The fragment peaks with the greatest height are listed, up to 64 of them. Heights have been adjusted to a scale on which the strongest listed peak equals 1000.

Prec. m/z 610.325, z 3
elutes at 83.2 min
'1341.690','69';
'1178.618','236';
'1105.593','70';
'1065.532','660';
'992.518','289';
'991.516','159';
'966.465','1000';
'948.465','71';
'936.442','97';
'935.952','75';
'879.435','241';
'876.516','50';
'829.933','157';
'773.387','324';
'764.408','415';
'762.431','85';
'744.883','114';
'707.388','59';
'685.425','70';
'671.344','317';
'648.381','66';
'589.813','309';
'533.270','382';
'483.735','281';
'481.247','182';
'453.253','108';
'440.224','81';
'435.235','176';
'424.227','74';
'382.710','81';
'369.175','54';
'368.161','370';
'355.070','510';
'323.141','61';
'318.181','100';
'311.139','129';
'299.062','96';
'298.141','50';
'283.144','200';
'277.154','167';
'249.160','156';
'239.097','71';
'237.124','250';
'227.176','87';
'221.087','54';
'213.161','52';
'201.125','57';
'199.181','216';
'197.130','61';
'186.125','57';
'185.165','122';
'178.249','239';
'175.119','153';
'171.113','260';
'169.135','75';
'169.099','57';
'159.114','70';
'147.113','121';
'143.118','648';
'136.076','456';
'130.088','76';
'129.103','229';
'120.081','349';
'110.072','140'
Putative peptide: GILGFYLVSDGGSKPYR
Assignment confidence: 99%
Other possibilities: nothing close
Modified residues: none; Calculated monoisotopic mass: 1827.9519 Da; Matched intensity: 72%; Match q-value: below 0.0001; Stretches of unproven order: G1-I2, G12-K14, P15-Y16
Annotation:
120.08 immonium F
136.08 immonium Y
143.12 a2
171.11 b2
175.12 y1
185.17 LV-CO internal
199.18 IL-CO internal
213.16 LV internal
227.18 IL internal
249.16 YL-CO internal
277.15 YL internal
283.14 FY-CO internal
311.14 FY internal
318.18 LGF internal
368.16 GFY internal
382.71 y7++
424.23 FYL internal
435.24 y3
440.22 y8++
481.25 LGFY internal
483.74 y9++
533.27 y10++
589.81 y11++
671.34 y12++
707.39 y6
744.88 y13++
764.41 y7
773.39 y14++
829.93 y15++
879.44 y8
948.47 y9-H2O
966.47 y9
1065.53 y10
1178.62 y11
1341.69 y12

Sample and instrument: Sample: Moorella thermoacetica ATCC 39073. Conditions of this sample: strain: ATCC 39073. Enzyme: trypsin. Mass spectrometer Orbitrap Fusion Lumos, fragmentation HCD.